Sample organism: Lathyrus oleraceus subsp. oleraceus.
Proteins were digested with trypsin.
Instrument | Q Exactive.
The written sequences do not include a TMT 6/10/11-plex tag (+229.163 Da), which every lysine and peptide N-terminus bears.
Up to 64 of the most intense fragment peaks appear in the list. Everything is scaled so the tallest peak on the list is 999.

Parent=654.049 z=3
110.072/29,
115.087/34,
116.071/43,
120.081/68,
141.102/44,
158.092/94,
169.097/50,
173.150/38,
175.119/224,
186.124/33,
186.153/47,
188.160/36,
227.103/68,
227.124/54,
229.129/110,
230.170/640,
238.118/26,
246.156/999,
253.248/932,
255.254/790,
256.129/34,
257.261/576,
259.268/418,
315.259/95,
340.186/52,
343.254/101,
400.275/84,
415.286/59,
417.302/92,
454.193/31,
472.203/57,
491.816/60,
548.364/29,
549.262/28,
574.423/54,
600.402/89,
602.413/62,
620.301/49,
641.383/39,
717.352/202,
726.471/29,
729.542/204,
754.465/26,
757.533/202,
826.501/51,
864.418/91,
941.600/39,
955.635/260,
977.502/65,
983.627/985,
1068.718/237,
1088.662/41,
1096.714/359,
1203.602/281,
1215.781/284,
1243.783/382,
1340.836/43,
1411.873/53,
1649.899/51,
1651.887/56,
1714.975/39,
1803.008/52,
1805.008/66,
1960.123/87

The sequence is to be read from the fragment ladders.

The precursor, m/z 654.049 with charge state 3+, has neutral mass 1959.125 Da.

From a start of water plus a proton (19.018), the y ions read from the C-terminal end:
y1 175.119: +156.101 = R
y2 246.156: +71.037 = A
y? 549.262: +303.106 = a gap that this step does not resolve
y? 620.301: +71.039 = A
y? 717.352: +97.051 = P
y? 864.418: +147.066 = F
y? 977.502: +113.084 = L/I
y? 1203.602: +226.100 = maybe E + P; order not shown
From the last y ion up to MH+: 756.53 = a gap that this step does not resolve

Starting from a proton (1.007), the b series reads from the N-terminus:
b1 343.254: +342.247 = L/I with the terminal +229.16
b2 400.275: +57.021 = G
b3 757.533: +357.258 = K(+229.16)
b5 983.627: +226.094 = maybe E + P; order not shown
b6 1096.714: +113.087 = L/I
b7 1243.783: +147.069 = F
b8 1340.836: +97.053 = P
b9 1411.873: +71.037 = A
b? 1714.975: +303.102 = a gap that this step does not resolve
Gap from the last b ion to MH+ - H2O: 227.15 = maybe A + R, or L/I + N, or Q + V; order not shown

So far the sequence reads LGK(226.094 Da)LFPA(303.102 Da)AR, with masses in place of the unread parts. Leu and Ile weigh the same, so both are written L.

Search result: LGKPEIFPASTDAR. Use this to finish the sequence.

PE accounts for the 226.094 gap (calc. 226.095).
STD accounts for the 303.102 gap (calc. 303.107).
Whole peptide: calculated 1959.120 Da, measured 1959.125.

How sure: confident, 99%
Annotated peaks: y1 (175.119), y2 (246.156), y5 (549.262), y6 (620.301), y7 (717.352), y8 (864.418), y9 (977.502), y11 (1203.602), b1 (343.254), b2 (400.275), b3 (757.533), b5 (983.627), b6 (1096.714), b7 (1243.783), b8 (1340.836), b9 (1411.873), b12 (1714.975), y1-17 (158.092), y2-17 (229.129), a1 (315.259), a3 (729.542), a5 (955.635), a6 (1068.718), a7 (1215.781), parent (1960.123), internal-PA-28 (141.102), internal-PA (169.097), internal-PE (227.103), internal-PAS-18 (238.118), internal-PAS (256.129), internal-PEI (340.186), internal-GK (415.286), internal-PASTD (472.203), internal-GKPE (641.383), imm F (120.081), intact tag (230.170)